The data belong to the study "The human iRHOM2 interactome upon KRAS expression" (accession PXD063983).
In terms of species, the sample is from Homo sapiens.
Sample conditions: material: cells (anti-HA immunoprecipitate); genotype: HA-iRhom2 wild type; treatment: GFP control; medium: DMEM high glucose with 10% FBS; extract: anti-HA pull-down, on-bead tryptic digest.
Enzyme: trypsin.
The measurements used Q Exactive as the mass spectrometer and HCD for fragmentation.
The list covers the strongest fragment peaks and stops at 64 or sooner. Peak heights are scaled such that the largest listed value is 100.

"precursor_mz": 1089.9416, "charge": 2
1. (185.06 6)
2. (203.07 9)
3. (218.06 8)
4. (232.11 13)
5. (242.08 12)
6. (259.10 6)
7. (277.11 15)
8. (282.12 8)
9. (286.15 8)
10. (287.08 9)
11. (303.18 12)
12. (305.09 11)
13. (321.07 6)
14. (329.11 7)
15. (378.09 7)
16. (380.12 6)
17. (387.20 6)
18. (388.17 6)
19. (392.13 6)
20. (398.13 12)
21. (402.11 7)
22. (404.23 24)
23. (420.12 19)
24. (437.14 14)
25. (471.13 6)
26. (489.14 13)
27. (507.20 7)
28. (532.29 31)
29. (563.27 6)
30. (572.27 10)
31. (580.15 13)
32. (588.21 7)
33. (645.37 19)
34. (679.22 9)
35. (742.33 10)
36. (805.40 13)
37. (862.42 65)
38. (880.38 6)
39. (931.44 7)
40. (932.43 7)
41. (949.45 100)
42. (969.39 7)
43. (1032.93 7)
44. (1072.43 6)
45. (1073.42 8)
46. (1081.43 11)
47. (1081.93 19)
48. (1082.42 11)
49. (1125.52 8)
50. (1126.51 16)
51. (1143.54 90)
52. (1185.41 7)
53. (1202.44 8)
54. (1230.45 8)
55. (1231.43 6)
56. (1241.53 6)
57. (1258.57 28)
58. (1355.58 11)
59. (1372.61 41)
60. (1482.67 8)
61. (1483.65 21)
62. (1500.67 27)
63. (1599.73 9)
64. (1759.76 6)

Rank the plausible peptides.
DSGC[+57.0215]C[+57.0215]VQNDH[+57.0215]SGC[+57.0215]IQTQR (prob. 0.90)

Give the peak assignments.
185.06 b2-H2O+ | 203.07 b2+ | 218.06 int. GC[+57.0215] | 242.08 b3-H2O+ | 282.12 int. H[+57.0215]S | 286.15 y2-NH3+ | 287.08 int. SGC[+57.0215]-H2O | 303.18 y2+ | 305.09 int. SGC[+57.0215] | 321.07 int. C[+57.0215]C[+57.0215] | 378.09 int. GC[+57.0215]C[+57.0215] | 387.20 y3-NH3+ | 388.17 int. C[+57.0215]VQ | 392.13 a4+ | 402.11 b4-H2O+ | 404.23 y3+ | 420.12 b4+ | 532.29 y4+ | 563.27 y9-H2O++ | 572.27 y9++ | 580.15 b5+ | 645.37 y5+ | 679.22 b6+ | 742.33 y12-NH3++ | 805.40 y6+ | 862.42 y7+ | 880.38 y14++ | 931.44 y8-H2O+ | 932.43 y8-NH3+ | 949.45 y8+ | 1081.43 precursor-NH3++ | 1081.93 precursor-NH3++ isotope | 1125.52 y9-H2O+ | 1126.51 y9-NH3+ | 1143.54 y9+ | 1241.53 y10-NH3+ | 1258.57 y10+ | 1355.58 y11-NH3+ | 1372.61 y11+ | 1482.67 y12-H2O+ | 1483.65 y12-NH3+ | 1500.67 y12+ | 1599.73 y13+ | 1759.76 y14+

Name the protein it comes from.
Inactive rhomboid protein 2 (RHBDF2, Q6PJF5), residues 496 to 513.

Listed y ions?
y2, y3, y4, y5, y6, y7, y8, y9, y10, y11, y12, y13 and y14.